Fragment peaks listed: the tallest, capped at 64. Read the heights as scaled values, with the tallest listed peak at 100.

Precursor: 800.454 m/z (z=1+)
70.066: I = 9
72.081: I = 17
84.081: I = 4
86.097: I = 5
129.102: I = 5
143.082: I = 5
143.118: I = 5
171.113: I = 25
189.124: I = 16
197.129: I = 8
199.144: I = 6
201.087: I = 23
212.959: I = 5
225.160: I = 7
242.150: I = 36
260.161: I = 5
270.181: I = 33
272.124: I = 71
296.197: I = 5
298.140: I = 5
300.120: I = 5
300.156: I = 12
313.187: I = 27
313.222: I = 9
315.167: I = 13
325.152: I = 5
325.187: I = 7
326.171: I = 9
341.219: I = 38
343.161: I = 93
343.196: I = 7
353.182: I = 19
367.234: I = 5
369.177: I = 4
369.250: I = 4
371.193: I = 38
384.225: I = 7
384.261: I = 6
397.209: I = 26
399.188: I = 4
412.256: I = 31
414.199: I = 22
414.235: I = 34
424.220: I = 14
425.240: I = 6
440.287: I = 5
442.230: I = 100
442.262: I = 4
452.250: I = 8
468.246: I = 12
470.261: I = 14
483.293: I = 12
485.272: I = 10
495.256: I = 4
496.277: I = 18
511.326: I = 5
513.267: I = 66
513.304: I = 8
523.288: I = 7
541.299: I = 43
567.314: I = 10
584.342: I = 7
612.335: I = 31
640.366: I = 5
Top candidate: AEAAVVAVA, probability 45%; alternatively EAVAVAAAV, probability 45%; alternatively EAAVVAAAV, probability 10%
The evidence is split between these peptides.
Peaks accounted for (top candidate):
  72.081 imm V
  171.113 y2-H2O
  189.124 y2
  201.087 b2
  242.150 y3-H2O
  260.161 y3
  270.181 internal-AVV
  272.124 b3
  315.167 a4
  325.152 b4-H2O
  341.219 y4-H2O
  343.161 b4
  369.250 internal-VVAV
  371.193 internal-EAAV
  414.235 a5
  424.220 b5-H2O
  442.230 b5
  513.304 a6
  523.288 b6-H2O
  541.299 b6
  584.342 a7
  612.335 b7

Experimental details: Organism(s): Homo sapiens. Experimental condition: strain: HAP1; material: cultured cells; extract: HLA class I immunopeptides (W6/32 immunoprecipitation). Protease treatment was omitted before the peptides were measured. Acquisition details: instrument Q Exactive HF, fragmentation HCD.